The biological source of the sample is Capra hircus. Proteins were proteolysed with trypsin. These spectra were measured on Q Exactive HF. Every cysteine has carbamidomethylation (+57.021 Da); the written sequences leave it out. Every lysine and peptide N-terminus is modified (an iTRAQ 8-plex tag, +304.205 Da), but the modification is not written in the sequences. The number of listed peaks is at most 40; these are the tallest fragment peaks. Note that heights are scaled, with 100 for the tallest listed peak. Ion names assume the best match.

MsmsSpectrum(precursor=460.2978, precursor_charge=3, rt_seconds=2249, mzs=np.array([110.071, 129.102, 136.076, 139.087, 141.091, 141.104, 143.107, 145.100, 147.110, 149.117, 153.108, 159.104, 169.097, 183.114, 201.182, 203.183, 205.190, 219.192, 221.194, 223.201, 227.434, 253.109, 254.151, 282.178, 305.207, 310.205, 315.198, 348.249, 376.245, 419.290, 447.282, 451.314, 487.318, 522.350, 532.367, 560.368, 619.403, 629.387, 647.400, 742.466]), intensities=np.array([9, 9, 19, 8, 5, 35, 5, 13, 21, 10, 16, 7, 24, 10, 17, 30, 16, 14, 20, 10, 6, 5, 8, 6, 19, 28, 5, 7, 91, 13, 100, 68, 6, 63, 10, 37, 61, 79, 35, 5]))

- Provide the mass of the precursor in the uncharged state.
  In daltons, 1377.872, from (m/z − 1.00728) × 3.

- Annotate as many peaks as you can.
  PA internal (169.097) | LPA internal (282.178) | tag ion (305.207) | y3^2 (310.205) | a1 (348.249) | b1 (376.245) | a2 (419.290) | b2 (447.282) | y1 (451.314) | y2 (522.350) | a3 (532.367) | b3 (560.368) | y3 (619.403) | b4-H2O (629.387) | b4 (647.400) | b5-H2O (742.466)

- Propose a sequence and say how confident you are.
  AALSLPAK (confident)

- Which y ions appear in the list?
  y1, y2 and y3.

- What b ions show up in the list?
  b1, b2, b3 and b4.

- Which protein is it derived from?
  Nucleolar and coiled-body phosphoprotein 1 (NOLC1, G1DG38), residues 454 to 461; the same sequence is also encoded elsewhere (other genes: 1).

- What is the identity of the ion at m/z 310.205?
  The peak at m/z 310.205 is y3^2: the last 3 residues (PAK), charge 2+.